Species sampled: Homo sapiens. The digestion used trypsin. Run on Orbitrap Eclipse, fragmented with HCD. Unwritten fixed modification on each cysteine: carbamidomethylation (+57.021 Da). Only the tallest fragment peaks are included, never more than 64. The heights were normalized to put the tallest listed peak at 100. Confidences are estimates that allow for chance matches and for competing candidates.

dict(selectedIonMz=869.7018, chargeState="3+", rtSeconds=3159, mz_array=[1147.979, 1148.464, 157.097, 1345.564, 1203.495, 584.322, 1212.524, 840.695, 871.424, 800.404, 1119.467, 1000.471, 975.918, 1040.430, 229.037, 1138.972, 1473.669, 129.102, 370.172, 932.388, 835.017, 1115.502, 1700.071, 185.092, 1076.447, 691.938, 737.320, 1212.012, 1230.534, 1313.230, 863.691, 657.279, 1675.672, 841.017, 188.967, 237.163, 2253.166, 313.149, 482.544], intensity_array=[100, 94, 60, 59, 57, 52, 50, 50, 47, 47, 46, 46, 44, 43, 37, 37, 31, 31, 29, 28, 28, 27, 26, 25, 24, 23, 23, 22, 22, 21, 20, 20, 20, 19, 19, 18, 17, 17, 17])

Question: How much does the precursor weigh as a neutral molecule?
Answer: Subtract 1.00728 from the m/z and multiply the result by 3: 2606.084 Da.

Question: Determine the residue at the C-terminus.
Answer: Arginine, R.

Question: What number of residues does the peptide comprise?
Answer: Peptide length = 24 residues.

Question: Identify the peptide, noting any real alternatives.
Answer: SPQGSAESTSSDKDDDEATDYVFR
Confidence in the match: secure

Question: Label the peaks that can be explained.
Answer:
mz,ion
584.322,y4
800.404,y6
871.424,y7
1000.471,y8
1115.502,y9
1230.534,y10
1345.564,y11
1473.669,y12
737.320,y12++
975.918,y17++
1040.430,y18++
1119.467,y20++
1147.979,y21++
1212.012,y22++
840.695,y23+++
185.092,b2
313.149,b3
370.172,b4
657.279,b7
932.388,b10
1212.524,y10-H2O
1138.972,y21-H2O++
1203.495,y22-NH3++
157.097,a2
863.691,p-H2O+++